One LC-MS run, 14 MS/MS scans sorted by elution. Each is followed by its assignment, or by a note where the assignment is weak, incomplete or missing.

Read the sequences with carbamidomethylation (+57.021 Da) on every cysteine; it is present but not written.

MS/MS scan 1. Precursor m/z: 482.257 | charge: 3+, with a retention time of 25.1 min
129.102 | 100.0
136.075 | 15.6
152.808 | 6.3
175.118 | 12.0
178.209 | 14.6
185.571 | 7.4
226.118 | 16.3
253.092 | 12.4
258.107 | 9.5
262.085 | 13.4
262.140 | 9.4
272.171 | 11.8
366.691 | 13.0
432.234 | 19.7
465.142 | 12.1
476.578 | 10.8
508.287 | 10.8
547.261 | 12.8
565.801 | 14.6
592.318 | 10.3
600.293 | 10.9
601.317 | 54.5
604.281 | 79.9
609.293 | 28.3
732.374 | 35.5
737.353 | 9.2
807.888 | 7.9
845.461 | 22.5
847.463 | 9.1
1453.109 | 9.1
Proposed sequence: DKADAVLKGDAWR
Reliability: firm
Cleavages seen: 9 of 12; From protein: Periplasmic binding protein (MSMEG_1039, A0QR99); Neutral mass: 1443.749 Da; Stretches of unproven order: D1-K2, A5-V6, A11-W12
Peaks accounted for:
ion	m/z
y1 +R	175.118
y3 +AW	432.234
y4 +D	547.261
y5 +G	604.281
y6 +K	732.374
y6++	366.691
y7 +L	845.461
y9++ +AV	508.287
y10++ +D	565.801
y11++ +A	601.317
b6	600.293
y11-H2O++	592.318
b2-H2O	226.118
precursor-NH3+++	476.578
int. ADA	258.107

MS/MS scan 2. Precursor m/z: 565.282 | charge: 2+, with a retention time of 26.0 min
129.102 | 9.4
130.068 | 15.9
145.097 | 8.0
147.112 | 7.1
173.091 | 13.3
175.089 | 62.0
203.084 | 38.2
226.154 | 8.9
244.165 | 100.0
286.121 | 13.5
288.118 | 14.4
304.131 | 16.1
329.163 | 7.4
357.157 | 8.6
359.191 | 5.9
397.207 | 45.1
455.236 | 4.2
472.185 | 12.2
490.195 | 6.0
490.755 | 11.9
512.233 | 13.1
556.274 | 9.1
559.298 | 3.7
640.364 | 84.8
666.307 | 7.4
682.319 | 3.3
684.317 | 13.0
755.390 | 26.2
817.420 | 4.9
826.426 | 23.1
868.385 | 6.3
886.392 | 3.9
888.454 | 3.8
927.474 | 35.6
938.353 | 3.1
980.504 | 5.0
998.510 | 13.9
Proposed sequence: MATADPLADPK
Reliability: firm
Cleavages seen: 8 of 10; From protein: Glucose-methanol-choline oxidoreductase:FAD dependentoxidoreductase:GMC oxidoreductase (MSMEI_3295, I7FM11); Neutral mass: 1128.549 Da; Stretches of unproven order: P6-A8
Peaks accounted for:
ion	m/z
y1 +K	147.112
y2 +P	244.165
y3 +D	359.191
y6 +PLA	640.364
y7 +D	755.390
y8 +A	826.426
y9 +T	927.474
y10 +A	998.510
b2 +MA	203.084
b3 +T	304.131
b5 +AD	490.195
b9	886.392
y1-H2O	129.102
y2-H2O	226.154
y9-H2O++	455.236
y10-H2O	980.504
y10-H2O++	490.755
b3-H2O	286.121
b4-H2O	357.157
b5-H2O	472.185
b7-H2O	682.319
b9-H2O	868.385
a2	175.089
precursor-H2O++	556.274
int. AT-CO	145.097
int. AT	173.091
int. TAD	288.118
int. ADPL	397.207

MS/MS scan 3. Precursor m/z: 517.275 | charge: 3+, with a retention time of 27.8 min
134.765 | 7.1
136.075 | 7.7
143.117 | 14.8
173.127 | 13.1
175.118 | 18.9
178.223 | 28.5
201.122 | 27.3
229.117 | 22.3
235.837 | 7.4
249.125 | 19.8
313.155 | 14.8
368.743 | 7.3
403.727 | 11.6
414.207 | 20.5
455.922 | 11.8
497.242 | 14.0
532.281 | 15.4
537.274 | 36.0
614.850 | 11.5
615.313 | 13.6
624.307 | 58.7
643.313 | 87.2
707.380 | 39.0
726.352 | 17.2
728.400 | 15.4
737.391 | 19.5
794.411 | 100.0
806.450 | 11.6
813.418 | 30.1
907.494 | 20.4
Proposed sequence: RAGETQLGLSNTFR
Reliability: firm
Cleavages seen: 7 of 13; Neutral mass: 1548.803 Da; Stretches of unproven order: R1-E4, T5-Q6, N11-F13
Peaks accounted for:
ion	m/z
y1 +R	175.118
y4 +NTF	537.274
y5 +S	624.307
y6 +L	737.391
y7 +G	794.411
y8 +L	907.494
b4	414.207
b6 +TQ	643.313
b8 +LG	813.418
b5-H2O	497.242
b5-H2O++	249.125
b6-H2O++	313.155
int. LS-CO	173.127
int. LS	201.122

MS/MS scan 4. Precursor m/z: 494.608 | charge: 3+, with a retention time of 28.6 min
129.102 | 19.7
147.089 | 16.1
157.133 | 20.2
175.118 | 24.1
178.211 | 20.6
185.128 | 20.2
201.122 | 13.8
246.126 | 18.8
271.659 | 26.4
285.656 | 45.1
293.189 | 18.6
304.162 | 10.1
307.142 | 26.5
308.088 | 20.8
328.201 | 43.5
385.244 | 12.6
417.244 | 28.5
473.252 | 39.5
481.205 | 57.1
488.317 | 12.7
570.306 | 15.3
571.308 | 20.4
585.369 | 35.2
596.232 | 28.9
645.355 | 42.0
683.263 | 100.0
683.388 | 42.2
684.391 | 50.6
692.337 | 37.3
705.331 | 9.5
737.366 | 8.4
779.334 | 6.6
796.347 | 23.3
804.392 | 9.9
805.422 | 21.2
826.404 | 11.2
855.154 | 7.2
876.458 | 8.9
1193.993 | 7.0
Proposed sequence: KAFYGTSAAPLTVR
Reliability: good
Cleavages seen: 4 of 13; From protein: Pre-mycofactocin glycosyltransferase (mftF, A0QSC1); Neutral mass: 1480.802 Da; Stretches of unproven order: K1-A8, L11-V13
Peaks accounted for:
ion	m/z
y1 +R	175.118
y4 +LTV	488.317
y5 +P	585.369
y5++	293.189
b8	826.404
Another precursor seems to contribute: CLKAPILSDSSCK, charge 3, m/z 493.58; its peaks: y2 307.142, b4 473.252, y4 481.205, b5 570.306, y5 596.232, y6 683.263, b6 683.388, y7 796.347

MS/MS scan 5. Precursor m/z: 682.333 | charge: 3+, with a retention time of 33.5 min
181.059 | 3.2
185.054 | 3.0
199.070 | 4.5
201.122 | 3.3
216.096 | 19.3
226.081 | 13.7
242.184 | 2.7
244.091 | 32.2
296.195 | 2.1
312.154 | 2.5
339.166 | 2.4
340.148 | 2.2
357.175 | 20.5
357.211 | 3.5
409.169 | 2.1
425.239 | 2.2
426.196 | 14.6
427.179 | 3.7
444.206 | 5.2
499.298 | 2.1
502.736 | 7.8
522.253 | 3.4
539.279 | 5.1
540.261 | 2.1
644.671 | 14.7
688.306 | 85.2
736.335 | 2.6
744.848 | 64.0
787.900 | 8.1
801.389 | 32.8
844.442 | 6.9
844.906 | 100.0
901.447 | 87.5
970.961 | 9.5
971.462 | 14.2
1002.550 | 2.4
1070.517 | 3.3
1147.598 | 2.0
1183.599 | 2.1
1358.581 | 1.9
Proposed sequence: NELSLIGANENRDNLGCR
Reliability: good
Cleavages seen: 6 of 17; From protein: Serine/threonine protein phosphatase PstP (MSMEG_0033, A0QNG5); Neutral mass: 2043.977 Da; Stretches of unproven order: N1-E2, G7-E10, N11-R18
Peaks accounted for:
ion	m/z
y8++	502.736
y12++	688.306
y13++ +I	744.848
y14++ +L	801.389
y15++ +S	844.906
y16++ +L	901.447
b2 +NE	244.091
b3 +L	357.175
b4 +S	444.206
y12-NH3	1358.581
y13-NH3++	736.335
b2-H2O	226.081
b3-H2O	339.166
b3-NH3	340.148
b4-H2O	426.196
b4-NH3	427.179
b5-H2O	539.279
b5-NH3	540.261
a2	216.096
int. LS	201.122

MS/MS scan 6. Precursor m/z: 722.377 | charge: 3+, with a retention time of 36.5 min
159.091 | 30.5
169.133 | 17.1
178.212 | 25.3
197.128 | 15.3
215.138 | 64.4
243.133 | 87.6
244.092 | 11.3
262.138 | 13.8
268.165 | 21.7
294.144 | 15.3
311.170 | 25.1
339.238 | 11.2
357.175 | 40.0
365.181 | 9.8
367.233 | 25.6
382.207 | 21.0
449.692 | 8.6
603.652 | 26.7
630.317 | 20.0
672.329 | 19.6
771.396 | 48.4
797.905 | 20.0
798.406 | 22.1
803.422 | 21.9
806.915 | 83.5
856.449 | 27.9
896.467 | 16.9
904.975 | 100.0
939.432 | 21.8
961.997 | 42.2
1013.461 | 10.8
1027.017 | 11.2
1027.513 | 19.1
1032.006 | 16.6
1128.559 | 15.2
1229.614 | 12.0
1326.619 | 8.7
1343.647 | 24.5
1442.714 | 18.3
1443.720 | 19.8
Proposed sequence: IENPVAVVNTTSHSEAANALK
Reliability: firm
Cleavages seen: 11 of 20; From protein: Sulfate-binding protein (MSMEG_4533, A0R0W7); Neutral mass: 2164.109 Da; Stretches of unproven order: I1-E2, S12-H13, S14-K21
Peaks accounted for:
ion	m/z
y8	803.422
y10 +SH	1027.513
y11 +T	1128.559
y12 +T	1229.614
y13 +N	1343.647
y13++	672.329
y14 +V	1442.714
y15++ +V	771.396
y16++ +A	806.915
y17++ +V	856.449
y18++ +P	904.975
y18+++	603.652
y19++ +N	961.997
b2 +IE	243.133
b3 +N	357.175
y13-NH3	1326.619
y16-H2O++	797.905
y16-NH3++	798.406
y18-NH3++	896.467
a2	215.138
int. PV-CO	169.133
int. PV	197.128
int. EN	244.092
int. PVA	268.165
int. NPV	311.170
int. PVAV	367.233
int. NPVA	382.207
y14 iso1	1443.720

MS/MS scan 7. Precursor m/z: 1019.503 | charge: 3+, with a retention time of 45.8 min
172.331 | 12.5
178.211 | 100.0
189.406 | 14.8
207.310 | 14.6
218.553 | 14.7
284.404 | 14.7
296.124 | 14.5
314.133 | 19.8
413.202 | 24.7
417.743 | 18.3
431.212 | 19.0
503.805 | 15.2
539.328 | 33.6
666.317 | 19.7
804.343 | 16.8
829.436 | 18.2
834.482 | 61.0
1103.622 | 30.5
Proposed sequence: (+42.01)-TSTVNPQSAQADSAPSPANSPATPPTPPGLR
Reliability: tentative
Neutral mass: 3055.487 Da
Peaks accounted for:
ion	m/z
y5	539.328
y8 +PPT	834.482
y8++	417.743
y11 +PAT	1103.622
b4	431.212
b3-H2O	314.133
b4-H2O	413.202

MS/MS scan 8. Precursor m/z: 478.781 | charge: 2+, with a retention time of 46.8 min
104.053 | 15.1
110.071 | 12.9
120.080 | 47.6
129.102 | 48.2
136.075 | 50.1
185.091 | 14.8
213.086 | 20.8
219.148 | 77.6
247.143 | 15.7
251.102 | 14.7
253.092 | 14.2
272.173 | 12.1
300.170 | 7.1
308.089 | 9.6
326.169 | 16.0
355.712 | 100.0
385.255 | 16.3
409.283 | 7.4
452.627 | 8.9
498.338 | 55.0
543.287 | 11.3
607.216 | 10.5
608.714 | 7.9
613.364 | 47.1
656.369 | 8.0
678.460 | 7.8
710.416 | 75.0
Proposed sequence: FVPDLLPR
Reliability: firm
Cleavages seen: 5 of 7; From protein: Short-chain dehydrogenase/reductase SDR (MSMEI_4090, I7FPA9); Neutral mass: 955.547 Da; Stretches of unproven order: F1-V2, P7-R8
Peaks accounted for:
ion	m/z
y2 +PR	272.173
y3 +L	385.255
y4 +L	498.338
y5 +D	613.364
y6 +P	710.416
y6++	355.712
b2 +FV	247.143
a2	219.148
int. PD-CO	185.091
int. PD	213.086
int. PDL	326.169
Imm-F	120.080

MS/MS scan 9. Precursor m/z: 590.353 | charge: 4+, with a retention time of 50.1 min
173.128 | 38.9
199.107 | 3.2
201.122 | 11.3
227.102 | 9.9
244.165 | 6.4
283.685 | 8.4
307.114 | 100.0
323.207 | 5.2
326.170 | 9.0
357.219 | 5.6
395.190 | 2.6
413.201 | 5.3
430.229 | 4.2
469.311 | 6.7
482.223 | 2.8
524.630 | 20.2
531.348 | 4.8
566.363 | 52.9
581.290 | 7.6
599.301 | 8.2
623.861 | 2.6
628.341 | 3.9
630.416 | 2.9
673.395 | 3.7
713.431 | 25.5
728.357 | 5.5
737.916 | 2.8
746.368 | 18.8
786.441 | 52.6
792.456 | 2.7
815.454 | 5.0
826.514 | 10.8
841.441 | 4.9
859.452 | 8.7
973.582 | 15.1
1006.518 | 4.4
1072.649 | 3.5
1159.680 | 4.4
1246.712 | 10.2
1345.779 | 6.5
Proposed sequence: AAGIHLVLATQRPSVDVVTGLIK
Reliability: tentative
Neutral mass: 2357.383 Da
Peaks accounted for:
ion	m/z
y5	531.348
y6 +V	630.416
y15++	792.456
b16++	815.454
y8-H2O	826.514

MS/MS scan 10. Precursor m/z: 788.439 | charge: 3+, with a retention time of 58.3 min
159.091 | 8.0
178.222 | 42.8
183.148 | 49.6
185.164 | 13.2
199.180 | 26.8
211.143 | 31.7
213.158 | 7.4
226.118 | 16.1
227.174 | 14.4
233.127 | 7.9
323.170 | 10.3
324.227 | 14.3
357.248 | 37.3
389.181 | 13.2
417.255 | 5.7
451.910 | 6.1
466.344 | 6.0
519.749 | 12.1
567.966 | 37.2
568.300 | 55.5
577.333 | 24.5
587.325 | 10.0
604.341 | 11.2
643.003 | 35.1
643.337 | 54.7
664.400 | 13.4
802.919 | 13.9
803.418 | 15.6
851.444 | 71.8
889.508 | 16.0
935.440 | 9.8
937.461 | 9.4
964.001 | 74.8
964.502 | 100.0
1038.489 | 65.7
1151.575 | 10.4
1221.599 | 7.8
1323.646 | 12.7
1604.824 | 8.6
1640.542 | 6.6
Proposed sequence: LIPIPGAPPALTAIPHGCPFAPR
Reliability: good
Cleavages seen: 9 of 22; From protein: ABC transporter, ATP-binding protein OppD (oppD, A0R260); Neutral mass: 2362.295 Da; Stretches of unproven order: P5-A7, P9-L11, T12-A13, P15-C18, P19-R23
Peaks accounted for:
ion	m/z
y5	587.325
y9	1038.489
y9++	519.749
y10 +I	1151.575
y12 +TA	1323.646
y15 +PAL	1604.824
y15++	802.919
y16++ +P	851.444
y19++ +PGA	964.001
b2 +LI	227.174
b3 +P	324.227
a2	199.180
int. PGA	226.118
int. PGAP	323.170
y15++ iso1	803.418
y19++ iso1	964.502

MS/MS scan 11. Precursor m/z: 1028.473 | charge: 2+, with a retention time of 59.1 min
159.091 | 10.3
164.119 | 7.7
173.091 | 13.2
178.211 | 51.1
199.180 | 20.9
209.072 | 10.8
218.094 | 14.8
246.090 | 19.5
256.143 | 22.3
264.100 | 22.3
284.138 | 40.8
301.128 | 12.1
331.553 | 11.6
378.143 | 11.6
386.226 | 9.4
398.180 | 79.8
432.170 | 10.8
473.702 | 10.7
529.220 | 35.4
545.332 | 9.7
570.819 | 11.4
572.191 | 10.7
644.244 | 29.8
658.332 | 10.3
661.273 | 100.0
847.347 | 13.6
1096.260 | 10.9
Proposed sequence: LIASTGDSVTTYGEPWNMN
Reliability: good
Cleavages seen: 5 of 18; Neutral mass: 2054.931 Da; Stretches of unproven order: L1-D7, S8-Y12, G13-E14, P15-W16, M18-N19
Peaks accounted for:
ion	m/z
y2 +MN	264.100
y3 +N	378.143
y5 +PW	661.273
y7 +GE	847.347
b7	658.332
y2-H2O	246.090
y5-NH3	644.244
a2	199.180
int. PWN	398.180
int. WNM	432.170
int. PWNM	529.220
Imm-W	159.091

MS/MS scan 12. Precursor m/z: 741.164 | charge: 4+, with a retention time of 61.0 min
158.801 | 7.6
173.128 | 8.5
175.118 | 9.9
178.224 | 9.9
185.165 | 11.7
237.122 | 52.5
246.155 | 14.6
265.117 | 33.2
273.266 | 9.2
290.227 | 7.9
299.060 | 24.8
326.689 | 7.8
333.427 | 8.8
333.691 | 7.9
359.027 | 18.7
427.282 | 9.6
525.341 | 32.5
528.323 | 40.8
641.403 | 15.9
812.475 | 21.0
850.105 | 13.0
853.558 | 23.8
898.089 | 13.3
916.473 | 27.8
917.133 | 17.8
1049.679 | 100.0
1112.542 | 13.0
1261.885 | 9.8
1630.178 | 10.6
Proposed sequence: TYLNFDKIETLGTSSEIPVLVLPAGKR
Reliability: good
Cleavages seen: 7 of 26; From protein: cytochrome-c oxidase (ctaC, I7GD63); Neutral mass: 2960.627 Da; Stretches of unproven order: T1-Y2, L3-L11, G12-I17, P18-V19, L20-V21, P23-K26
Peaks accounted for:
ion	m/z
y1 +R	175.118
y5	528.323
y6 +L	641.403
y8 +LV	853.558
y8++	427.282
y10 +PV	1049.679
y10++	525.341
y16++	812.475
b2 +TY	265.117
a2	237.122

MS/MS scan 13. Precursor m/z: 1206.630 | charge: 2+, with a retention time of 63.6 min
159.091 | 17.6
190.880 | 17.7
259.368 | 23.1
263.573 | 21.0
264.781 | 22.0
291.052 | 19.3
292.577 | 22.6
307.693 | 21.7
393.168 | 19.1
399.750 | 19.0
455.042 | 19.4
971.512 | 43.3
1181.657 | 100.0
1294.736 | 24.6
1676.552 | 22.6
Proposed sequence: TSGAWLSDGAATLPLPAVSQLNSR
Reliability: tentative
Neutral mass: 2411.245 Da
Peaks accounted for:
ion	m/z
y9	971.512
y11 +PL	1181.657
y12 +L	1294.736
Imm-W	159.091

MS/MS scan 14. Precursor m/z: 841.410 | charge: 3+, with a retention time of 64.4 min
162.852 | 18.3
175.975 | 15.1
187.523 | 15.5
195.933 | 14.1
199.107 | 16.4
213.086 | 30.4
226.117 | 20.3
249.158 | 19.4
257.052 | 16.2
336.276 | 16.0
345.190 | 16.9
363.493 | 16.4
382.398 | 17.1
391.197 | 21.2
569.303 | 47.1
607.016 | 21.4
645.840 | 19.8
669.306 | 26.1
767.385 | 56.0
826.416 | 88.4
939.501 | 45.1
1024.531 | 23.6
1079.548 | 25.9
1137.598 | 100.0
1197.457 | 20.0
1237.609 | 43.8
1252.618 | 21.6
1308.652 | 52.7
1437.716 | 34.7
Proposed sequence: YLNPDVELDNPDPTIGFNYLGR
Reliability: tentative
Neutral mass: 2521.208 Da
Peaks accounted for:
ion	m/z
y7	826.416
y8 +I	939.501
y10 +PT	1137.598
y10++	569.303
y11 +D	1252.618
b3 +YLN	391.197
a2	249.158
int. PDVELD	669.306

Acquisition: Sample: Mycolicibacterium smegmatis. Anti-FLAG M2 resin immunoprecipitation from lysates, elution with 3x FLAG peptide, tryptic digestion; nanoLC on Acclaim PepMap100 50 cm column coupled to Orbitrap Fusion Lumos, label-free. Conditions of this sample: material: cells; genotype: ApeB-FLAG; treatment: anhydrotetracycline induction; dose: 10 ng/mL anhydrotetracycline; time: stationary phase (24 h); medium: Middlebrook 7H9 with 0.2% glycerol and 0.05% Tween 80; extract: anti-FLAG immunoprecipitation eluate. Protease: trypsin. These are HCD spectra acquired on Orbitrap Fusion Lumos.